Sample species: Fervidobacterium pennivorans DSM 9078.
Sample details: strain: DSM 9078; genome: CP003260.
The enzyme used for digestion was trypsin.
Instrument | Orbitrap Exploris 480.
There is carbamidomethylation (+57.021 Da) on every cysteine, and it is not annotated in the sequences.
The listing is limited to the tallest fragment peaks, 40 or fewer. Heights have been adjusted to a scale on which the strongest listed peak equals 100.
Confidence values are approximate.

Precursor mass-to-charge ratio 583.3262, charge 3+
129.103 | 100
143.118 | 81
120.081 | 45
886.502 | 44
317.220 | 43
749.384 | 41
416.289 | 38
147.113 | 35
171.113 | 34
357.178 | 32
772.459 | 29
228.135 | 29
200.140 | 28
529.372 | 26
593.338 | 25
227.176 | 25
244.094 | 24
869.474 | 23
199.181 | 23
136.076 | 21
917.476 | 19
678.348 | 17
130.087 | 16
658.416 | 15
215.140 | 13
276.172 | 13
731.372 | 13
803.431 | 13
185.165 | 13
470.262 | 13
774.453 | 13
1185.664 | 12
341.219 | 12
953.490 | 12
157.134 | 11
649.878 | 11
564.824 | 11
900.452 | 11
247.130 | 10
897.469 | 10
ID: FKSTVDALNNEIVGLK
Est. probability: 99%
Lower-ranked matches: none
Modifications: none | Formula: C78H130N20O25 | Monoisotopic mass: 1746.9516 Da | Error: +3.0 ppm | Bond coverage: 10 of 15 | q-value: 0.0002 | Source protein: S-layer protein (Ferpe_1133, H9UCJ1) | Protein positions: 311-326 | Species: Fervidobacterium pennivorans | Precursor neutral mass: 1746.957 Da
Peaks accounted for: {"147.113": "y1", "317.220": "y3", "416.289": "y4", "529.372": "y5", "658.416": "y6", "772.459": "y7", "886.502": "y8", "276.172": "b2", "678.348": "b6", "749.384": "b7", "129.103": "y1-H2O", "130.087": "y1-NH3", "869.474": "y8-NH3", "731.372": "b7-H2O", "143.118": "int. GL-CO", "171.113": "int. GL", "200.140": "int. LN-CO", "228.135": "int. LN", "244.094": "int. NE", "357.178": "int. NEI", "120.081": "immonium F"}